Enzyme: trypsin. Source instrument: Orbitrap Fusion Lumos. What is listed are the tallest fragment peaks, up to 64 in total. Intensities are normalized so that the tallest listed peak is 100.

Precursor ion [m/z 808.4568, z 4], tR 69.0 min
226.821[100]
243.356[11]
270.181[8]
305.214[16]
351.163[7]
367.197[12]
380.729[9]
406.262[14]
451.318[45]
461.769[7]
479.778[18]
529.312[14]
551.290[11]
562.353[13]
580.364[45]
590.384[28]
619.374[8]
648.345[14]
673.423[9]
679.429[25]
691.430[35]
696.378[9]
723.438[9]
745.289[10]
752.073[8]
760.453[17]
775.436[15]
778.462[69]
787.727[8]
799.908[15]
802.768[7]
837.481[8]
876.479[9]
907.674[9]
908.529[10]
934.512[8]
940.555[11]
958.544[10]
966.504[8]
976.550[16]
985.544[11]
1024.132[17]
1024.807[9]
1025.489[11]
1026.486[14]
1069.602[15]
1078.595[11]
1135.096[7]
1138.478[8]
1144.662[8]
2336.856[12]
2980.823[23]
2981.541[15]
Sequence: [TMTpro]-TIATSPTVSVGEK[TMTpro]EQWTQVEK[TMTpro]
ID confidence: 99%
From protein: ABC transporter, substrate binding protein (appA, Q6ML31)
Protein positions: 127-147
Organism: Bdellovibrio bacteriovorus
Precursor neutral mass: 3229.798 Da
Fragment annotation:
451.32: y1
580.36: y2
679.43: y3
908.53: y5
985.54: y11(2+)
1078.60: y13(2+)
406.26: b1
590.38: b3
691.43: b4
778.46: b5
940.56: b13(2+)
562.35: y2-H2O
1069.60: y13-H2O(2+)
673.42: b4-H2O
760.45: b5-H2O
958.54: b7-H2O
1144.66: b9-H2O
619.37: internal GEK[TMTpro]
305.21: intact tag